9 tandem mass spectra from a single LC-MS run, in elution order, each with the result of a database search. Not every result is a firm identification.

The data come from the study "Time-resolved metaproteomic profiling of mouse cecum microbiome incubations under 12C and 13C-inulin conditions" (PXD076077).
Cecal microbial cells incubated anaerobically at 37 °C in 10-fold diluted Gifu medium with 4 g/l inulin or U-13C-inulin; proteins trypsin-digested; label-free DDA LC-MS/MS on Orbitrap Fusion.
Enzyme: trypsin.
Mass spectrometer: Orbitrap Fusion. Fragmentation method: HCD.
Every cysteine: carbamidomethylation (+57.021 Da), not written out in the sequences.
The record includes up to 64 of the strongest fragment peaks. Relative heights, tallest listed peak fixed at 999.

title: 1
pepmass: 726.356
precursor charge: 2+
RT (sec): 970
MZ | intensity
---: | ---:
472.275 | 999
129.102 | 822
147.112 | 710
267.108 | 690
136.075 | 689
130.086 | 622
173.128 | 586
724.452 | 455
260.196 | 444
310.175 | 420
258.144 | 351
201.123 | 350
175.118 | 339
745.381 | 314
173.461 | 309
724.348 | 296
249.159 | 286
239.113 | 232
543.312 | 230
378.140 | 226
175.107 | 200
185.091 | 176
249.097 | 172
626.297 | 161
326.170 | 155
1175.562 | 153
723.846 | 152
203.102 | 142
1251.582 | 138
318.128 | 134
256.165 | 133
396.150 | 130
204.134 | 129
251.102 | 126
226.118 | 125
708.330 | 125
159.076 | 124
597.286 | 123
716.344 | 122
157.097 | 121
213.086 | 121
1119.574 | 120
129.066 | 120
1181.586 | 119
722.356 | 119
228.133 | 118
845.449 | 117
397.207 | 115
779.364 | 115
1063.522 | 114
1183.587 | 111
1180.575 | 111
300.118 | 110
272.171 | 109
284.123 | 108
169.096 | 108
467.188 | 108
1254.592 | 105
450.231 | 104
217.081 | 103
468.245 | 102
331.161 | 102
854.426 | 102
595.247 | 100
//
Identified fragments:
147.11	y1 +K
260.20	y2 +I
1063.52	y9
1251.58	y11 +GM
626.30	y11 2+
201.12	b2 +SL
258.14	b3 +G
129.10	y1-H2O
130.09	y1-NH3
173.13	a2
300.12	internal ETS-H2O
318.13	internal ETS
ID: SLGMDQKDETSIK (90%)
Elemental formula: C59H102N16O24S; Residues whose order the peaks leave open: S1-L2, D5-S11

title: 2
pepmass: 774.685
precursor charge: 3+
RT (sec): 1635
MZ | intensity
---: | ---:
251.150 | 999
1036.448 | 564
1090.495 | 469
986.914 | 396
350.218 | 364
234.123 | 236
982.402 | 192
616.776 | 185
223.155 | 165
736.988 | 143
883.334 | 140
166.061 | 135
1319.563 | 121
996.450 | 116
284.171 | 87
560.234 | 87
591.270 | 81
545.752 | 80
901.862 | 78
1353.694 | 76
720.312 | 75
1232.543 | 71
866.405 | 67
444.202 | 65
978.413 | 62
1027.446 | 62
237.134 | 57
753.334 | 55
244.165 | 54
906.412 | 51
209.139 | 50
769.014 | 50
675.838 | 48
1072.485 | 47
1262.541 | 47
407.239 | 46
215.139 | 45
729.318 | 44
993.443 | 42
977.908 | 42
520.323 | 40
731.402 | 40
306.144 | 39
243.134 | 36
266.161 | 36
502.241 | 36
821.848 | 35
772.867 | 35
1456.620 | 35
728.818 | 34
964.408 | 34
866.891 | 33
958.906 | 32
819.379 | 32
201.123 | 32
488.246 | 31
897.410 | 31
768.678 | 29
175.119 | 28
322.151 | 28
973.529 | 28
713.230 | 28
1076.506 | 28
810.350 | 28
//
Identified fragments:
284.17	y2 +HK
444.20	y3 +C
591.27	y4 +F
720.31	y5 +E
819.38	y6 +V
906.41	y7 +S
993.44	y8 +S
1090.50	y9 +P
545.75	y9 2+
1262.54	y11 +GD
1319.56	y12 +G
1456.62	y13 +H
728.82	y13 2+
821.85	y15 2+ +GE
901.86	y16 2+ +C
986.91	y18 2+ +GI
1036.45	y19 2+ +V
736.99	y20 3+ +H
251.15	b2 +LH
350.22	b3 +V
407.24	b4 +G
520.32	b5 +I
502.24	b9 2+
1232.54	b12 +GGD
616.78	b12 2+
266.16	y2-H2O
1072.49	y9-H2O
977.91	y18-H2O 2+
1027.45	y19-H2O 2+
223.16	a2
768.68	prec-H2O 3+
769.01	prec-NH3 3+
209.14	internal HV-CO
237.13	internal HV
729.32	y13 2+ 13C
978.41	y18-H2O 2+ 13C
ID: LHVGICGEHGGDPSSVEFCHK (99%)
Elemental formula: C98H148N30O32S2; Residues whose order the peaks leave open: G7-E8, G11-D12, H20-K21

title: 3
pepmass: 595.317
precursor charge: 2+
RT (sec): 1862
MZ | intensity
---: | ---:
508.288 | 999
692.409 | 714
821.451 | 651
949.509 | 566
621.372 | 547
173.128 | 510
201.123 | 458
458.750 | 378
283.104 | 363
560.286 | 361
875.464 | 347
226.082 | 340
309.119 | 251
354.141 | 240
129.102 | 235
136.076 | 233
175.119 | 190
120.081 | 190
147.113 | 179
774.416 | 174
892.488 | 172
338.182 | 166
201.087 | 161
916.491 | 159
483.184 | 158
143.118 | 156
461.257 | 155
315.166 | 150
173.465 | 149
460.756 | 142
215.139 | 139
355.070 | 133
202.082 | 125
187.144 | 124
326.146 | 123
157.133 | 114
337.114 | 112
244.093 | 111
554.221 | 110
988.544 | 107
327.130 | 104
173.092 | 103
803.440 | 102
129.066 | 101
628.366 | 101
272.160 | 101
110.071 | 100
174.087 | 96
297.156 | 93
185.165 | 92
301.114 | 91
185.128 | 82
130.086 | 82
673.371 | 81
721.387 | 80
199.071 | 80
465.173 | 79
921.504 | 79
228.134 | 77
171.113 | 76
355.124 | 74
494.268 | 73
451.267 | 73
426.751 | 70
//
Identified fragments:
147.11	y1 +K
560.29	y6
673.37	y7 +L
774.42	y8 +T
875.46	y9 +T
988.54	y10 +L
202.08	b2 +NS
315.17	b3 +L
129.10	y1-H2O
130.09	y1-NH3
201.12	y2-NH3
297.16	b3-H2O
174.09	a2
ID: NSLTTLPMGGAK (99%)
Elemental formula: C50H88N14O17S; Residues whose order the peaks leave open: N1-S2, P7-A11

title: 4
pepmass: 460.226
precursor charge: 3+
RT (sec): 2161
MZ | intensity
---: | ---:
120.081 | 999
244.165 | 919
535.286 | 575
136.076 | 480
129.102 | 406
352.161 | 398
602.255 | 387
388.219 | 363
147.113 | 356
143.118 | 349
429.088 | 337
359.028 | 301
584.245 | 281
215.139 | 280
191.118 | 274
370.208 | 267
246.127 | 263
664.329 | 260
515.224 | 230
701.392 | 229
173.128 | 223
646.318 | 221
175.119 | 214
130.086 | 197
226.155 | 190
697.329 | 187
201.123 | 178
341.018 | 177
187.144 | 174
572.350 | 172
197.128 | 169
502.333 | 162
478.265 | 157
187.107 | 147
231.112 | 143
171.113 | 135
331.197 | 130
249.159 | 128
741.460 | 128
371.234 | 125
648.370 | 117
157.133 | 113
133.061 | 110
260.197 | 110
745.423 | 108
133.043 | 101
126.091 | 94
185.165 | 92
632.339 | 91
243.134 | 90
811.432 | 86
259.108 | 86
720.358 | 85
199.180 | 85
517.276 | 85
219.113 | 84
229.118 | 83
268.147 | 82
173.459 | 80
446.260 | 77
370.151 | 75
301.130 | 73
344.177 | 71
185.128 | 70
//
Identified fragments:
147.11	y1 +K
244.17	y2 +P
331.20	y3 +S
388.22	y4 +G
535.29	y5 +F
268.15	y5 2+
664.33	y6 +E
352.16	b3 +DVH
515.22	b4 +Y
602.26	b5 +S
129.10	y1-H2O
130.09	y1-NH3
226.16	y2-H2O
370.21	y4-H2O
517.28	y5-H2O
646.32	y6-H2O
584.25	b5-H2O
697.33	b6-H2O
187.11	a2
173.13	internal SI-CO
201.12	internal SI
215.14	internal IE-CO
243.13	internal IE
301.13	internal HY
120.08	immonium F
136.08	immonium Y
ID: DVHYSIEFGSPK (99%)
Elemental formula: C63H91N15O20; Residues whose order the peaks leave open: D1-H3

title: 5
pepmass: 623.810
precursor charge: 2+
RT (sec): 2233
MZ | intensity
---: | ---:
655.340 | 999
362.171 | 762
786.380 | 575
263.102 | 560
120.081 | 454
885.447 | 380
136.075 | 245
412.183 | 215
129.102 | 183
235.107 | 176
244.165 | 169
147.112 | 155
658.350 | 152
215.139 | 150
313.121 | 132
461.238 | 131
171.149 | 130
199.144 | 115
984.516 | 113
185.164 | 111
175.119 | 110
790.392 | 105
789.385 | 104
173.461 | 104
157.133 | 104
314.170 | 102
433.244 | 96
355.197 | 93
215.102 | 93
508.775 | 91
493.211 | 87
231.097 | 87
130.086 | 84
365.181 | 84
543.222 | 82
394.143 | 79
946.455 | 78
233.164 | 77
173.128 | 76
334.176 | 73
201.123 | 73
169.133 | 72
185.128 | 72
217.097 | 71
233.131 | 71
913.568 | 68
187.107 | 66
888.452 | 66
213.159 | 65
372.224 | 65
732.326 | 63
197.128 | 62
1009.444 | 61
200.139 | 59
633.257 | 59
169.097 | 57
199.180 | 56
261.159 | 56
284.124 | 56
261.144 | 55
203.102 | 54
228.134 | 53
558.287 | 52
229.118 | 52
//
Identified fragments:
147.11	y1 +K
244.17	y2 +P
372.22	y3 +Q
558.29	y5 +AD
655.34	y6 +P
786.38	y7 +M
885.45	y8 +V
984.52	y9 +V
263.10	b2 +FD
362.17	b3 +V
461.24	b4 +V
129.10	y1-H2O
130.09	y1-NH3
355.20	y3-NH3
235.11	a2
334.18	a3
433.24	a4
169.10	internal PA
171.15	internal VV-CO
187.11	internal DV-CO
199.14	internal VV
215.10	internal DV
284.12	internal PAD
314.17	internal DVV
412.18	internal PADQ
120.08	immonium F
ID: FDVVMPADQPK (99%)
Elemental formula: C56H87N13O17S; Residues whose order the peaks leave open: F1-D2, A7-D8

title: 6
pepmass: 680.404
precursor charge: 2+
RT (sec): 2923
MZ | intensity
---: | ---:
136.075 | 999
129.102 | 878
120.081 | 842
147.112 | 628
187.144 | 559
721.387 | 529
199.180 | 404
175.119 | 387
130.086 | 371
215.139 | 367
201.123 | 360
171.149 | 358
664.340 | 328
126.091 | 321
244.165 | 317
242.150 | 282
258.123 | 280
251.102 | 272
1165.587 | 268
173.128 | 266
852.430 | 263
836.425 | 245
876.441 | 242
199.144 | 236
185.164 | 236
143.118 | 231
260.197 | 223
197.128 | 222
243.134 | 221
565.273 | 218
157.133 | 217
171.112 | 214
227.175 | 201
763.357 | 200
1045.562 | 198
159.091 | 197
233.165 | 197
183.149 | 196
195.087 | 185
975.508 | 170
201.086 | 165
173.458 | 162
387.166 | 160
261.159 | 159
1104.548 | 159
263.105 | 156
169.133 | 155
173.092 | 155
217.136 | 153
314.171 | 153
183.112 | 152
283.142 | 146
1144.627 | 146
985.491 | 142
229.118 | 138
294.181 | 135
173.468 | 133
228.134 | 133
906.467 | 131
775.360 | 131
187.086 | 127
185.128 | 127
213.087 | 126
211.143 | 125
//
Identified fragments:
147.11	y1 +K
260.20	y2 +L
129.10	y1-H2O
130.09	y1-NH3
283.14	b3-NH3
120.08	immonium F
ID: KGNVVFLDQVLK (60%)

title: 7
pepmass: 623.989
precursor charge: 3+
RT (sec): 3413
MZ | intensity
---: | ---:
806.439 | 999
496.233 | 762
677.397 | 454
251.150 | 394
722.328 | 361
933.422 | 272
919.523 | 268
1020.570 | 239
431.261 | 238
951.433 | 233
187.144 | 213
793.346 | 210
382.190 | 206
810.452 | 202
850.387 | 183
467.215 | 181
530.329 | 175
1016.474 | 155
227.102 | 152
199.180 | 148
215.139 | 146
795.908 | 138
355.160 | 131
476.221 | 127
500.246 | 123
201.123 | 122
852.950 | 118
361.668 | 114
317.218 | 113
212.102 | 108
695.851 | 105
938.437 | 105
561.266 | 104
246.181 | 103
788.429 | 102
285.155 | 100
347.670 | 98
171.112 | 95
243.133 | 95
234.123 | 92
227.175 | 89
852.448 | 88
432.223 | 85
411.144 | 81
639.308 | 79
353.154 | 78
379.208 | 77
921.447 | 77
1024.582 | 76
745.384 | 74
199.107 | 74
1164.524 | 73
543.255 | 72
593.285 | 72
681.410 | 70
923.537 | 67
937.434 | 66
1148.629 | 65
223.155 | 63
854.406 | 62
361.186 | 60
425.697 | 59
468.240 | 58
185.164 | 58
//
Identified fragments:
246.18	y2 +VK
317.22	y3 +A
431.26	y4 +N
530.33	y5 +V
677.40	y6 +F
806.44	y7 +E
919.52	y8 +I
1020.57	y9 +T
1148.63	y10 +Q
251.15	b2 +LH
382.19	b3 +M
496.23	b4 +N
593.29	b5 +P
722.33	b6 +E
361.67	b6 2+
850.39	b7 +Q
425.70	b7 2+
951.43	b8 +T
476.22	b8 2+
788.43	y7-H2O
353.15	b6-NH3 2+
933.42	b8-H2O
467.22	b8-H2O 2+
223.16	a2
468.24	a4
171.11	internal AV
187.14	internal TI-CO
199.11	internal PE-CO
212.10	internal NP
215.14	internal TI
227.10	internal PE
243.13	internal IE
285.16	internal VNA
355.16	internal PEQ
361.19	internal FVN
432.22	internal FVNA
ID: LHMNPEQTIEFVNAVK (99%)
Elemental formula: C83H132N22O25S; Residues whose order the peaks leave open: L1-H2, V15-K16

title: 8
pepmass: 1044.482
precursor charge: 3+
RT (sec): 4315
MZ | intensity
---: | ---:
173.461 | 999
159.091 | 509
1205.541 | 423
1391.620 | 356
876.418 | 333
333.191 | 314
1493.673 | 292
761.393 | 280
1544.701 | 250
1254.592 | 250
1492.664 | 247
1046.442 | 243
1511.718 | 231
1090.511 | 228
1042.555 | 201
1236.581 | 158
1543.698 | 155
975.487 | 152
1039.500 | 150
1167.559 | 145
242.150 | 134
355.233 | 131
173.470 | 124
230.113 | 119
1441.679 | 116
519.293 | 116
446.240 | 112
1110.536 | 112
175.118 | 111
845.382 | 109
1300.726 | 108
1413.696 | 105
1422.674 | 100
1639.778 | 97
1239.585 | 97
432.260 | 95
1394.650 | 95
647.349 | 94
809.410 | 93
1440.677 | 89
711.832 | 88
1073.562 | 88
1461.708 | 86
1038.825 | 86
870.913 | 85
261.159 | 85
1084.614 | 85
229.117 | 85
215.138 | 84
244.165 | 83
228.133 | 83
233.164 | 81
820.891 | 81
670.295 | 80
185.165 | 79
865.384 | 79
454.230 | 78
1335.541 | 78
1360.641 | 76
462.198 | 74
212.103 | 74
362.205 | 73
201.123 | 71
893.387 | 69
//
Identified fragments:
333.19	y2 +WK
432.26	y3 +V
647.35	y5 +SQ
761.39	y7 +GG
876.42	y8 +D
975.49	y9 +V
1090.51	y10 +D
1205.54	y11 +D
1391.62	y12 +W
1492.66	y13 +T
809.41	b8
1039.50	b10 +TE
1110.54	b11 +A
1167.56	b12 +G
1254.59	b13 +S
1440.68	b14 +W
1511.72	b15 +A
1639.78	b16 +Q
870.91	b17 2+ +T
1236.58	b13-H2O
1422.67	b14-H2O
711.83	b14-H2O 2+
185.17	a2
201.12	internal VT
212.10	internal QT-H2O
228.13	internal QV
229.12	internal LD
230.11	internal QT
159.09	immonium W
1441.68	b14 13C
1493.67	y13 13C
ID: VLDVTHGSTEAGSWAQTWDDVDGGSQVWK (99%)
Elemental formula: C137H199N37O48; Residues whose order the peaks leave open: V1-S8, T9-E10, S25-Q26, W28-K29

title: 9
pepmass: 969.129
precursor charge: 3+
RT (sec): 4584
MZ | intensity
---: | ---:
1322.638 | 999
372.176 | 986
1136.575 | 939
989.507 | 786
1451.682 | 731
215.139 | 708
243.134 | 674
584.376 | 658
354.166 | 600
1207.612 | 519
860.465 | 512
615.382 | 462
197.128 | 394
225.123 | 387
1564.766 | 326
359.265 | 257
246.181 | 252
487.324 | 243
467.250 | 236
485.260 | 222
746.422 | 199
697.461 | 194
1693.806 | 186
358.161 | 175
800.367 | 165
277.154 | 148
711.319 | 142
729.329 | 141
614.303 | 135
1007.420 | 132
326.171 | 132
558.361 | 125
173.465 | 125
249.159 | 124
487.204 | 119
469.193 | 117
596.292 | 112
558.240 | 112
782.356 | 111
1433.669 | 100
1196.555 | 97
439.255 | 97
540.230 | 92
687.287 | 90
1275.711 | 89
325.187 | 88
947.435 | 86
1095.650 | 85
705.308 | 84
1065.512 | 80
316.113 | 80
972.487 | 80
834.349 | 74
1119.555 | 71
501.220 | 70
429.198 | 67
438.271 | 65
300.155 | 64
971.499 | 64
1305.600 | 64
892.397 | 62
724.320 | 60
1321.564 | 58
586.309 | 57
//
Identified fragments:
487.32	y4
584.38	y5 +P
697.46	y6 +I
1095.65	y10
277.15	b2 +YL
892.40	b7
1007.42	b8 +D
249.16	a2
ID: YLIEDEEDPNSENDFGNNIIPNLLK (90%)
Elemental formula: C127H193N31O47; Residues whose order the peaks leave open: Y1-L2, I3-E7, P9-F15, G16-I19, N22-K25
Likely interfering peptide: EIELEDAFENMGAQLVK/2 at m/z 968.47, with b2 243.13, y2 246.18, y3 359.27, b3 372.18, b4 485.26, y5 558.36, b5 614.30, y6 615.38, b6 729.33, y7 746.42, b7 800.37, y8 860.47, b8 947.44, y9 989.51, y10 1136.58, y11 1207.61, b11 1321.56, y12 1322.64, y13 1451.68, y14 1564.77, y15 1693.81